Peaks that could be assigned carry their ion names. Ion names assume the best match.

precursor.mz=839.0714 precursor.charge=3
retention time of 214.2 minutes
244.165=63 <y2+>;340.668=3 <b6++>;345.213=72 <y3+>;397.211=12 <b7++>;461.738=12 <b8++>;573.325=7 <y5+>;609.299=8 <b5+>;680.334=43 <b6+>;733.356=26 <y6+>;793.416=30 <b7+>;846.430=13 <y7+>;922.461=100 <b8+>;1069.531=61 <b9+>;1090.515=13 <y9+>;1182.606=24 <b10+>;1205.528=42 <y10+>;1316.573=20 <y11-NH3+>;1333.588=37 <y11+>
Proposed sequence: HTLEQALEFIQDDELC[+57.0215]EVTPK [99%]
Modified residues: carbamidomethylation on C16
Formula: C109H171N27O39S
Monoisotopic mass: 2514.1948 Da
Precursor mass error: -1.0 ppm
Matched intensity: 100%
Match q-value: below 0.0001
Protein's organism: Pseudomonas putida
Residues the ladder does not order: H1-Q5, D13-E14, E17-V18, P20-K21

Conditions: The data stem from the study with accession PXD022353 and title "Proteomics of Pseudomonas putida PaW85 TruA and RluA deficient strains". The sample comes from Pseudomonas putida KT2440. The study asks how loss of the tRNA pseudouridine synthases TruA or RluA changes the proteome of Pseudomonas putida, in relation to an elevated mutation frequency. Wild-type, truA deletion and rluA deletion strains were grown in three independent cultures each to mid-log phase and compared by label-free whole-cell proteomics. The sample: strain: PaW85 (KT2440 isogenic); material: whole cells; genotype: rluA deletion; medium: M9 glucose + casamino acids; time: mid-log phase. Cleavage enzyme: trypsin. The mass spectrometer was LTQ Orbitrap XL.